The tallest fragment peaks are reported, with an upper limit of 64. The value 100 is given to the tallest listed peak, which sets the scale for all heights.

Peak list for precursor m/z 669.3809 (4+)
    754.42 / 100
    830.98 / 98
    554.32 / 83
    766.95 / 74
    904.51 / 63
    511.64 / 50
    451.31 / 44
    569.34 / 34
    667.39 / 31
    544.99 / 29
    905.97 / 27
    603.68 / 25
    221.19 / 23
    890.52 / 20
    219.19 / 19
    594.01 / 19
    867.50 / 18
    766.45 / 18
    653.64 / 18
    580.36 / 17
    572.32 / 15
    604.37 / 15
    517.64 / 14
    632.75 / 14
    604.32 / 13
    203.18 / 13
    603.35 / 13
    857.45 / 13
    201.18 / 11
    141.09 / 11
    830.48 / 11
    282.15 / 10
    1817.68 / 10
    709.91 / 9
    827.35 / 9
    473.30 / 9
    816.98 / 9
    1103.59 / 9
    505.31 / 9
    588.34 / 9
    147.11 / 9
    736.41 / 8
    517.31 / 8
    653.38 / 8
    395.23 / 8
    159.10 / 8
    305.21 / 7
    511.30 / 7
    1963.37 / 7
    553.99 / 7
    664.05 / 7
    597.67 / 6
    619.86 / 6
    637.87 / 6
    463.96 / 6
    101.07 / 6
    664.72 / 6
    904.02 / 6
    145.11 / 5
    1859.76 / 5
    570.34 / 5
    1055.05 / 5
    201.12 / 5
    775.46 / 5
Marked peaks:
101.07 immonium Q
201.12 int. IS
451.31 y1
473.30 b7+++
511.64 b8+++
554.32 b9+++
580.36 y2
603.35 b10+++
603.68 b10+++ 13C
604.37 b5++
667.39 y3
736.41 y4-H2O
754.42 y4
766.95 b8++
830.98 b9++
867.50 y5
904.51 b10++
Ranking:
1. (+304.21)-K(+304.21)REGQPLDQFISSEK(+304.21)	very high
PTMs: an iTRAQ 8-plex tag on the N-terminus, an iTRAQ 8-plex tag on K1 and an iTRAQ 8-plex tag on K15
Calculated monoisotopic mass: 2673.5218 Da
Precursor error: -10.2 ppm
Measured neutral mass: 2673.494 Da

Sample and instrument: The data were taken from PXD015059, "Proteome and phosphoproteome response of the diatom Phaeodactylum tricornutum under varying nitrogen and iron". The material is from Phaeodactylum tricornutum. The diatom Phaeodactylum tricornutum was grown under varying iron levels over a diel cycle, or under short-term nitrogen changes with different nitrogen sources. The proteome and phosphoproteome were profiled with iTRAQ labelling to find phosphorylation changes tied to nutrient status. Recorded for this sample: material: cells; fraction: fraction 1. Data were collected on LTQ Orbitrap Velos.